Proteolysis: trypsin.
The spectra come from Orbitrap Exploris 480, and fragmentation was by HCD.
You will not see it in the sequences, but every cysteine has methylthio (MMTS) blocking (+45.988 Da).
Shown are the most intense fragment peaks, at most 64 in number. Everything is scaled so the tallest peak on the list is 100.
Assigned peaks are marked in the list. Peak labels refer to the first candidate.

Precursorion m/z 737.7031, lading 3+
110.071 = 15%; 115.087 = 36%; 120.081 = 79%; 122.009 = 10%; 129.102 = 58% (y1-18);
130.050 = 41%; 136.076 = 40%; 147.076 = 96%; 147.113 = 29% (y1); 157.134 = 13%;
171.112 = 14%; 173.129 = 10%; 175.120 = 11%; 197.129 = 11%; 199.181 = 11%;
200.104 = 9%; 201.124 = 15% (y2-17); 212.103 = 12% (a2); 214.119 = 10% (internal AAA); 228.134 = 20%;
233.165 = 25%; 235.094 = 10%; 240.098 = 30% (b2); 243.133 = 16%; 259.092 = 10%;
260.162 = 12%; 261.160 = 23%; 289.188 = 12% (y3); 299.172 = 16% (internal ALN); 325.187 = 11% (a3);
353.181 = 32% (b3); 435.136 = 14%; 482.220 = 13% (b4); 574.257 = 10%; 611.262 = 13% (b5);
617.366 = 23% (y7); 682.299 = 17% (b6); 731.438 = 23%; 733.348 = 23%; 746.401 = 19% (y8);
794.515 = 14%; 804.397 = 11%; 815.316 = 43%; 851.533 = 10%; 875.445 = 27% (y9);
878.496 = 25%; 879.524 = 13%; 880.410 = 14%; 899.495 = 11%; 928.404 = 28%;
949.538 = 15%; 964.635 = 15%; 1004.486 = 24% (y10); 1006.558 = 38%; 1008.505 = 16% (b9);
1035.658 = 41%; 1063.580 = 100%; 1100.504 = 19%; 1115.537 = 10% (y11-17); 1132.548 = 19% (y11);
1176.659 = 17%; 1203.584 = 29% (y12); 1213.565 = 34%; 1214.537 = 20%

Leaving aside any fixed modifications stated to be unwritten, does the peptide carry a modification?
Yes. What should be reported: cyclisation to pyroglutamate on the N-terminus.

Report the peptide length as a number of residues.
Length: 21 residues.

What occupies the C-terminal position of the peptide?
Lysine (K)

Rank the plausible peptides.
* [Gln->pyro-Glu]-QQLEEALNVAQEEEGSLAAAK (99%)

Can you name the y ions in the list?
y1, y3, y7, y8, y9, y10, y11 and y12.

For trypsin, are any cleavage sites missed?
None.

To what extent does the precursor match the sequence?
Theory gives m/z 737.6974; the error is then +7.8 ppm.

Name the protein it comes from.
Cingulin (Cgn, A0ABK0LBY8), residues 785 to 805.